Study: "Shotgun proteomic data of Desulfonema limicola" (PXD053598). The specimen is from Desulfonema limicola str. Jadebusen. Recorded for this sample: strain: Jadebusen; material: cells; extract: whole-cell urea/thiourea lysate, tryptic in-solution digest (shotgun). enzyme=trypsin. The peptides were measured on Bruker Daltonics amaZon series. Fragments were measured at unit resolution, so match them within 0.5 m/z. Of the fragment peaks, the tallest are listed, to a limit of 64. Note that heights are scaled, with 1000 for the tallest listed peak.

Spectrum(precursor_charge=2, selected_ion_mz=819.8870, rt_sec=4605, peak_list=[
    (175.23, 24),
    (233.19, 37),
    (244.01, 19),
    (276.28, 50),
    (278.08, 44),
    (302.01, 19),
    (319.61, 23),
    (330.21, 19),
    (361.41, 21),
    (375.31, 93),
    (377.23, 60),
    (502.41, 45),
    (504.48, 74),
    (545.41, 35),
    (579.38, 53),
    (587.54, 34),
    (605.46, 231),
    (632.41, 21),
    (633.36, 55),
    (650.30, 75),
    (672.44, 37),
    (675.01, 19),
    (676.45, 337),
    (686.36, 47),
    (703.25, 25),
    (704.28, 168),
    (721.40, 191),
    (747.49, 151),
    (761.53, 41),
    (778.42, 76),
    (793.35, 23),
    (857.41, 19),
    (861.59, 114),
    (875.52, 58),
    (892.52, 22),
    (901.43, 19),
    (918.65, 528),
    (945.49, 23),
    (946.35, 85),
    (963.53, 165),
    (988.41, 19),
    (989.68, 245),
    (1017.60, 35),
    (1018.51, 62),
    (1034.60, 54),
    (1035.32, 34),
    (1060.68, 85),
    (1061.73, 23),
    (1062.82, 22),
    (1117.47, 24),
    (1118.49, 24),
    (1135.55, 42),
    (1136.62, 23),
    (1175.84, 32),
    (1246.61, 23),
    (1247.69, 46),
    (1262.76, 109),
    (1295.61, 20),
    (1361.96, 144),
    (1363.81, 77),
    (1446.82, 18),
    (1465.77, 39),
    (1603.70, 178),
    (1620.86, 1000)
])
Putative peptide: YNVSDAAGNAATEVTR
Est. probability: 99%
PTMs: none | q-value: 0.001 | Protein: Immunoglobulin-like fold-containing and DUF5011 (dnl_07800, A0A975B4D6) | Organism: Desulfonema limicola | Precursor neutral mass: 1637.759 Da | Stretches of unproven order: Y1-N2
Assigned peaks:
* 175.23 = y1
* 276.28 = y2
* 375.31 = y3
* 377.23 = b3
* 504.48 = y4
* 579.38 = b5
* 587.54 = y5-H2O
* 605.46 = y5
* 632.41 = b6-H2O
* 633.36 = b6-NH3
* 650.30 = b6
* 672.44 = y14-H2O++
* 676.45 = y6
* 704.28 = b7-NH3
* 721.40 = b7
* 747.49 = y7
* 761.53 = b8-NH3
* 778.42 = b8
* 861.59 = y8
* 875.52 = b9-NH3
* 892.52 = b9
* 918.65 = y9
* 945.49 = b10-H2O
* 963.53 = b10
* 989.68 = y10
* 1017.60 = b11-NH3
* 1034.60 = b11
* 1060.68 = y11
* 1061.73 = y11 13C
* 1135.55 = b12
* 1136.62 = b12 13C
* 1175.84 = y12
* 1246.61 = b13-H2O
* 1247.69 = b13-NH3
* 1262.76 = y13
* 1361.96 = y14
* 1363.81 = b14
* 1446.82 = b15-H2O